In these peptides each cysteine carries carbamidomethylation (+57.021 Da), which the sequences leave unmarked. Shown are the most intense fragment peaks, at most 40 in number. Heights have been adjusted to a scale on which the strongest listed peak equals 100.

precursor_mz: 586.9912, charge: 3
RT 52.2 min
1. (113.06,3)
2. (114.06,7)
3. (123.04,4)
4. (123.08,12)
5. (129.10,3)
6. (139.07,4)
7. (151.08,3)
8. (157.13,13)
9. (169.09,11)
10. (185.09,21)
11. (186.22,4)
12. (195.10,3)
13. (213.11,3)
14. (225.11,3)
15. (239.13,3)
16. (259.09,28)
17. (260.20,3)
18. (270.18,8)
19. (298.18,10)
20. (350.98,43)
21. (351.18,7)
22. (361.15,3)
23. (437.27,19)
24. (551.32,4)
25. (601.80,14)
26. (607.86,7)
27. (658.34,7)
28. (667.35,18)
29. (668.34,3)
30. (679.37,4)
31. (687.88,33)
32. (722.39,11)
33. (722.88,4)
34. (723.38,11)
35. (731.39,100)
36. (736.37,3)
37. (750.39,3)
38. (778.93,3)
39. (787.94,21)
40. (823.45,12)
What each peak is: 260.20 [y2] | 437.27 [y7^2] | 551.32 [y9^2] | 607.86 [y10^2] | 687.88 [y11^2] | 731.39 [y12^2] | 787.94 [y13^2] | 823.45 [y14^2] | 114.06 [b1] | 185.09 [b2] | 298.18 [b3] | 750.39 [b13^2] | 129.10 [y1-18] | 679.37 [y11-17^2] | 722.39 [y12-18^2] | 722.88 [y12-17^2] | 778.93 [y13-18^2] | 270.18 [a3] | 361.15 [internal LSC]
Match: (+42.01)-AALSCLLDSVRRDIK [almost certain, 99%]
Molecular formula: C74H131N23O24S | Theoretical neutral mass: 1757.9458 Da | Explained intensity: 58% | Cleavages seen: 8 of 14 | Measured neutral mass: 1757.952 Da | Residues the ladder does not order: L7-D8, S9-D13, I14-K15

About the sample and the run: Organism of origin: Homo sapiens. The sample: material: ejaculated spermatozoa. The proteins were cleaved with trypsin. Peptides were fragmented with HCD.